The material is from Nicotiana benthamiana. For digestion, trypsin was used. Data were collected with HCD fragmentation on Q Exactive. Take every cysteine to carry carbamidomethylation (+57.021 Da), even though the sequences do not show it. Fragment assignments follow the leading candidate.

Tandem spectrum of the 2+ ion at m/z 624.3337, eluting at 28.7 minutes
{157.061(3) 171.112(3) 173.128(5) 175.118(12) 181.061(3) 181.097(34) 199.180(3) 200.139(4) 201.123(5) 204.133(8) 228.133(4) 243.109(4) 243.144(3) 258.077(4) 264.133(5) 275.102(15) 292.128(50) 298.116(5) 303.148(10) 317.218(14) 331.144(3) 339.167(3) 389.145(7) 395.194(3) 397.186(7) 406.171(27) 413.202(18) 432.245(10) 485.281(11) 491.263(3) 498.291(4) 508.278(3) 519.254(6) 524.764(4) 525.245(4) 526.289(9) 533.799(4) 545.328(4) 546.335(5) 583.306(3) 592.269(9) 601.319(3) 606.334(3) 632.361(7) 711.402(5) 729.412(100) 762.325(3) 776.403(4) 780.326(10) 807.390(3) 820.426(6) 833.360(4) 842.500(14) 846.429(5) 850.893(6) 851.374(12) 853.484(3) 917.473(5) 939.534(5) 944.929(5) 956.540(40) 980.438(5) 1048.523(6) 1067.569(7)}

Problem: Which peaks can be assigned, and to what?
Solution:
204.133 y2+
317.218 y3+
432.245 y4+
545.328 y5+
632.361 y6+
729.412 y7+
842.500 y8+
956.540 y9+
292.128 b2+
406.171 b3+
519.254 b4+
711.402 y7-H2O+
1067.569 y10-NH3+
533.799 y10-H2O++
275.102 b2-NH3+
389.145 b3-NH3+
264.133 a2+
491.263 a4+
171.112 internal LG
173.128 internal SL-CO
200.139 internal NL-CO
201.123 internal SL
228.133 internal NL
243.109 internal QN
413.202 internal PSLD
526.289 internal PSLDL
583.306 internal PSLDLG

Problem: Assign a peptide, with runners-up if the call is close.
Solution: YQNLPSLDLGK
Posterior probability: 99%

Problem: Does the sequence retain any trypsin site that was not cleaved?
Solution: No.

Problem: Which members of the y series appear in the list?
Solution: y2, y3, y4, y5, y6, y7, y8 and y9.